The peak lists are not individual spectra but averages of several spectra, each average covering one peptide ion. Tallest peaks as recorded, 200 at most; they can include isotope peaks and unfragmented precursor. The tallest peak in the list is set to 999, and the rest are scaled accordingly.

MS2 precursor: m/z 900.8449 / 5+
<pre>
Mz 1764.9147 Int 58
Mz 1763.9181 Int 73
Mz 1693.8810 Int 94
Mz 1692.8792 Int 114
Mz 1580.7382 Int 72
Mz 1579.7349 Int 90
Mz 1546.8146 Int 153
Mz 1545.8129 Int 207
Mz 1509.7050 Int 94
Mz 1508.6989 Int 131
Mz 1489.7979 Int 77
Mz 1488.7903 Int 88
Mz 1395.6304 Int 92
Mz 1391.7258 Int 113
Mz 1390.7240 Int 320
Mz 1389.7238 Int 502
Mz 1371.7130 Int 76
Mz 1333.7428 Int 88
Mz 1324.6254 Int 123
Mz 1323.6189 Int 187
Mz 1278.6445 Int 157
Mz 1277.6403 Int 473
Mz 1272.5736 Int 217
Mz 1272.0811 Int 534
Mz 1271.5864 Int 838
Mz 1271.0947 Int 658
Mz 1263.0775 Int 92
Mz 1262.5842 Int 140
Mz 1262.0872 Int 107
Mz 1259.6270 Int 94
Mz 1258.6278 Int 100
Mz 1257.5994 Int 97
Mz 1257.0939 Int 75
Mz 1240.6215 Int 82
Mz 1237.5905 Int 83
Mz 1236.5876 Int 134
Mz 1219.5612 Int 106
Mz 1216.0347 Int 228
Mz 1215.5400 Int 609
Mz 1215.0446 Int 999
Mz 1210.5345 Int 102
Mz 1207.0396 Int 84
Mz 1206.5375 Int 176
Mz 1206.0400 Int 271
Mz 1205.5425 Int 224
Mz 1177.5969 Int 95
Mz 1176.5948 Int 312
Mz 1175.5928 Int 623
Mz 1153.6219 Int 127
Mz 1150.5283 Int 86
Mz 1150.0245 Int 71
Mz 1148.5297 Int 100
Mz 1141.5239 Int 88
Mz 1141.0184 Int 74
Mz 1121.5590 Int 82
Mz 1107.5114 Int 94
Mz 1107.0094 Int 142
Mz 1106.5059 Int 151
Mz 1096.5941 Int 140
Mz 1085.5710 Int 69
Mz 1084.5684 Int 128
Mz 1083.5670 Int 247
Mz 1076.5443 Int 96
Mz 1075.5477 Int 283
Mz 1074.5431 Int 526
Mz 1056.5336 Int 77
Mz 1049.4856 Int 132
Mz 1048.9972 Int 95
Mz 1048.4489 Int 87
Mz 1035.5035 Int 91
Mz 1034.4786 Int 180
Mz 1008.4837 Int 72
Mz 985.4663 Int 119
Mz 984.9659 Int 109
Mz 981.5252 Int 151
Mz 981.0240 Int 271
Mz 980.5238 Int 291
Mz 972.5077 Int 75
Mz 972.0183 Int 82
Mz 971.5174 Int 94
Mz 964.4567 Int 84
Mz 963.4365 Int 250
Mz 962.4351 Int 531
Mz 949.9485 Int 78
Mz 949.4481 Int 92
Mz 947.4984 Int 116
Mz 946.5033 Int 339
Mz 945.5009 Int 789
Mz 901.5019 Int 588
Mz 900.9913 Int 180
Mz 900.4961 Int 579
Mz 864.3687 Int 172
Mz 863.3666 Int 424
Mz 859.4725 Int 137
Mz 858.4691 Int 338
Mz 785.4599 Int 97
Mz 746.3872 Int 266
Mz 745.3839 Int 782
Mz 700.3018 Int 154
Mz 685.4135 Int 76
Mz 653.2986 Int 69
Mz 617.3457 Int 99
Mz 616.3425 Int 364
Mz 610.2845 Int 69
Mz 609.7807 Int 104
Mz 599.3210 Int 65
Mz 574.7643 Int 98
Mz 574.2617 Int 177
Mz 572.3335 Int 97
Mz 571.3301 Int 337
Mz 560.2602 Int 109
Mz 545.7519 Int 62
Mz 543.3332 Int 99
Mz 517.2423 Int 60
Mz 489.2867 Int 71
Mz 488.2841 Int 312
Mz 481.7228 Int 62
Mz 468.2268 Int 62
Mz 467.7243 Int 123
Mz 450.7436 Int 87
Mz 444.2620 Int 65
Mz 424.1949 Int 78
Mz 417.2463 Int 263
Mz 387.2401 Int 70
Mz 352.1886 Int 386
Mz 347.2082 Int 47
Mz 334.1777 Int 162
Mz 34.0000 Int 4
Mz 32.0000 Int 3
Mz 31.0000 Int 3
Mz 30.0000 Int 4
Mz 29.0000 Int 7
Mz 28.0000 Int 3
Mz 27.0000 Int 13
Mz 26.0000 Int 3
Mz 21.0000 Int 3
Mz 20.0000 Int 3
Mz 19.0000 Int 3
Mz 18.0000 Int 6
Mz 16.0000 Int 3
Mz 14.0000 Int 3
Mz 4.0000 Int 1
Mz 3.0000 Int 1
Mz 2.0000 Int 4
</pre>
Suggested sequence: GGTAHFEYVAGGASN(deam)GLAHVAQDSEIPVAFGVLTTESIEQAIER
Chance of being right: 99%
PTMs: deamidation on N15
Chemical formula: C197H303N53O68
Monoisotopic mass: 4499.1881 Da
From protein: 6,7-dimethyl-8-ribityllumazine synthase (ribE, P61714)
Species: Escherichia coli
Residues whose order the peaks leave open: G1-H5, F6-E7, N15-V20, E25-I26, P27-V28, L33-T34, I42-R44
Peak annotations: internal YVA 334.18, y3 417.25, b5 424.19, b9^2+ 481.72, y4 488.28, y4 iso1 489.29, b10^2+ 517.24, b11^2+ 545.75, internal PVAFGV 571.33, internal PVAFGV iso1 572.33, b12^2+ 574.26, b12^2+ iso1 574.76, y5-17 599.32, b13^2+ 609.78, b13^2+ iso1 610.28, y5 616.34, y5 iso1 617.35, b14^2+ 653.30, b7 700.30, y6 745.38, y6 iso1 746.39, y7 858.47, y7 iso1 859.47, b8 863.37, b8 iso1 864.37, y8 945.50, y8 iso1 946.50, y8 iso2 947.50, b20^2+ 949.45, b20^2+ iso1 949.95, b9 962.44, b9 iso1 963.44, y18-18^2+ 971.52, y18-18^2+ iso1 972.02, y18-18^2+ iso2 972.51, y18^2+ 980.52, y18^2+ iso1 981.02, y18^2+ iso2 981.53, b21^2+ 984.97, b21^2+ iso1 985.47, b22^2+ 1049.00, b22^2+ iso1 1049.49, y9-18 1056.53, y9 1074.54, y9 iso1 1075.55, y9 iso2 1076.54, b23^2+ 1106.51, b23^2+ iso1 1107.01, b23^2+ iso2 1107.51, b24-18^2+ 1141.02, b24-18^2+ iso1 1141.52, b24^2+ 1150.02, b24^2+ iso1 1150.53, y10 1175.59, y10 iso1 1176.59, y10 iso2 1177.60, b25-18^2+ 1205.54, b25-18^2+ iso1 1206.04, b25-18^2+ iso2 1206.54, b25-18^2+ iso3 1207.04, y11-18 1258.63, y11-18 iso1 1259.63, b26-18^2+ 1262.09, b26-18^2+ iso1 1262.58, b26-18^2+ iso2 1263.08, b26^2+ 1271.09, b26^2+ iso1 1271.59, b26^2+ iso2 1272.08, b26^2+ iso3 1272.57, y12-18 1371.71, y12 1389.72, y12 iso1 1390.72, y12 iso2 1391.73, y13 1488.79, y13 iso1 1489.80, y14 1545.81, y14 iso1 1546.81, y15 1692.88, y15 iso1 1693.88, y16 1763.92, y16 iso1 1764.91

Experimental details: The sample originates from Escherichia coli. Method used for fragmentation: HCD.